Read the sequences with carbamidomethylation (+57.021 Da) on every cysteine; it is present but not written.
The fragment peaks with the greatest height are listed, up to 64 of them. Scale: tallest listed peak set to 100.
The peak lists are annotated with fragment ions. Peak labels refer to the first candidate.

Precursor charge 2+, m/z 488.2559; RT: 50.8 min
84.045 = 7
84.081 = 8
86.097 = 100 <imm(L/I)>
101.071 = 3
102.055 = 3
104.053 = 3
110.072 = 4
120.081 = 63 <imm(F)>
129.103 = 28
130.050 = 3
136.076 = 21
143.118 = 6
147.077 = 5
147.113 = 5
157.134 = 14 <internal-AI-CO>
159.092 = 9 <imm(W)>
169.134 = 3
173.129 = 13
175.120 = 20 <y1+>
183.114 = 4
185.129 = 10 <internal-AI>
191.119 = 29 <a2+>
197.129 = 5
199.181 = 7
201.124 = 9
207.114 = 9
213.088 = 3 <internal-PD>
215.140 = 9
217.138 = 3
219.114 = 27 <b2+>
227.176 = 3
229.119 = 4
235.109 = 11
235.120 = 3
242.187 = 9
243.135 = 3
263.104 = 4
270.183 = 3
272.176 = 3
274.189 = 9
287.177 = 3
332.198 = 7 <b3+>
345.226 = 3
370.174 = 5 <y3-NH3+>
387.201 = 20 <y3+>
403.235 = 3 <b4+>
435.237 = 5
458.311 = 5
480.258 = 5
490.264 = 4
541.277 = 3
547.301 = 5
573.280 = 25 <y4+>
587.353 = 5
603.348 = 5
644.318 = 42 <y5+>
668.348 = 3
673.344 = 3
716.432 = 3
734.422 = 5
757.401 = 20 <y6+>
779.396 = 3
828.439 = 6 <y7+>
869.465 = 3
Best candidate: FAIAWPDR
Reliability: very strong, 99%
Modifications: none
Molecular formula: C47H66N12O11
Calculated mass: 974.4974 Da
Error: -0.2 ppm
Matched intensity: 59%
Bond coverage: 6 of 7
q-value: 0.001
Order not fixed by the main ion series: P6-D7

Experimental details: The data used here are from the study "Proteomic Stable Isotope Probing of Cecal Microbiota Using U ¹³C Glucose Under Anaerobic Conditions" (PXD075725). Experimental condition: organism: mouse cecal microbiota; treatment: 100% U-13C glucose labelling; medium: deoxygenated M9 medium with 0.3 g/L sodium thioglycolate; setting: anaerobic incubation. The protease used was trypsin. Instrument used: Orbitrap Fusion Lumos. Fragmentation used: HCD.